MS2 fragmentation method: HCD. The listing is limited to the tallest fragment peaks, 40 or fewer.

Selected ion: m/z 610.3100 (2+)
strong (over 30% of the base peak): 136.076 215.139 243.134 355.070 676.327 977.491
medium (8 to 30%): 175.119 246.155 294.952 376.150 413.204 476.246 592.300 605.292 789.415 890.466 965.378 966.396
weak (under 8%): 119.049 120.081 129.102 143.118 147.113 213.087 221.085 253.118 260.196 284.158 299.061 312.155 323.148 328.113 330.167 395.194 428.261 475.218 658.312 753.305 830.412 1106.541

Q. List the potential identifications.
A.
1) LESTLAETEAR (prob. 99%)

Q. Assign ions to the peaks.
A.
175.119,y1
215.139,a2
243.134,b2
246.155,y2
312.155,b3-H2O
330.167,b3
413.204,b4-H2O
476.246,y4
605.292,y5
658.312,y6-H2O
676.327,y6
789.415,y7
890.466,y8
977.491,y9
1106.541,y10

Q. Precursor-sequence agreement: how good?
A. With a calculated m/z of 610.3119, the error comes to -3.1 ppm.